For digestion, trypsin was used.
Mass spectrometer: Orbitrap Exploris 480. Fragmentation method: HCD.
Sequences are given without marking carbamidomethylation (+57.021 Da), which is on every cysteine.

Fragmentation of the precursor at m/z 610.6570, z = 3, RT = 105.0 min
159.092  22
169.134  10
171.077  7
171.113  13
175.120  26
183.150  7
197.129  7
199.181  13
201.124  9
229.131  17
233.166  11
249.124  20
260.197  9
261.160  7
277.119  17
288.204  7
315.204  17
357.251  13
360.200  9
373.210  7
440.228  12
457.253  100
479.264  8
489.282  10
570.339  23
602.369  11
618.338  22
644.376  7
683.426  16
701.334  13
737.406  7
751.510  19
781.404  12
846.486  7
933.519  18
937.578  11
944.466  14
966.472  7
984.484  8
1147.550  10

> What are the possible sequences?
{"FKFDYPVSYLIPGQR": 0.99}

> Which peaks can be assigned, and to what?
457.253: y4
175.120: y1
570.339: y5
933.519: y8
229.131: y4²⁺
683.426: y6
701.334: b5
440.228: y4-NH3
169.134: internal-PV-CO
1147.550: b9
360.200: y3
984.484: b8
846.486: y7
197.129: internal-PV
966.472: b8-H2O

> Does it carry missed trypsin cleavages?
n = 1; after K2.

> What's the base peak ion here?
The peak at m/z 457.253 is y4: the last 4 residues (PGQR), charge 1+.

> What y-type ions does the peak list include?
y1, y3, y4, y5, y6, y7 and y8.

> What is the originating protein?
Uncharacterized protein (A0A8R1WFY7), residues 45 to 59.